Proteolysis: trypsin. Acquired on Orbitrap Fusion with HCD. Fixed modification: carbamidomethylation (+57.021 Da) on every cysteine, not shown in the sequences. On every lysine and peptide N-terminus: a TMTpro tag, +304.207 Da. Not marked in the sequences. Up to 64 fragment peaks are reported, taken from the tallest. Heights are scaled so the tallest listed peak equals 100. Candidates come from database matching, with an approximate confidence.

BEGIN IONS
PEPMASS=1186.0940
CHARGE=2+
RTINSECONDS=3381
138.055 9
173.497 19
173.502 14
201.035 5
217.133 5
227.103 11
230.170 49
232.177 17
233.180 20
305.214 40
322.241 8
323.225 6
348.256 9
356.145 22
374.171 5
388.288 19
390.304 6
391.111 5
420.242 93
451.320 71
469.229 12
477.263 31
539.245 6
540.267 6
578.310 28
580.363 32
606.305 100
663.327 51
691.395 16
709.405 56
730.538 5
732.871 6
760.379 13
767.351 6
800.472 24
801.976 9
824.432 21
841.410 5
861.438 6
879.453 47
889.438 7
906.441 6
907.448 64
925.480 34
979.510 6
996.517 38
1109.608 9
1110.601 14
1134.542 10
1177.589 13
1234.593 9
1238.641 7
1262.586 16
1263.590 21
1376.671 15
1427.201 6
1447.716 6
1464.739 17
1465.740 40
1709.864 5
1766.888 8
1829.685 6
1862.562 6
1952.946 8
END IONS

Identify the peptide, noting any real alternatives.
DGEGPFPEEIATDEEK
How sure: 99%

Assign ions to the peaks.
  606.305 b3
  420.242 b1
  451.320 y1
  907.448 b6
  709.405 y3
  663.327 b4
  879.453 a6
  305.214 whole tag
  996.517 y6
  925.480 y5
  580.363 y2
  477.263 b2
  578.310 a3
  356.145 int PEE
  824.432 y4
  1263.590 b9 iso1
  1464.739 y10
  691.395 y3-H2O
  1262.586 b9
  760.379 b5
  1177.589 parent-NH3(2+)
  469.229 int PEEI
  227.103 int PE
  1234.593 a9
  1109.608 y7
  889.438 b6-H2O
  1238.641 y8
  732.871 y10(2+)
  540.267 int PEEIA
  1447.716 y10-NH3
  374.171 int FPE

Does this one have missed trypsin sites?
None were missed.

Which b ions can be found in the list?
b1, b2, b3, b4, b5, b6 and b9.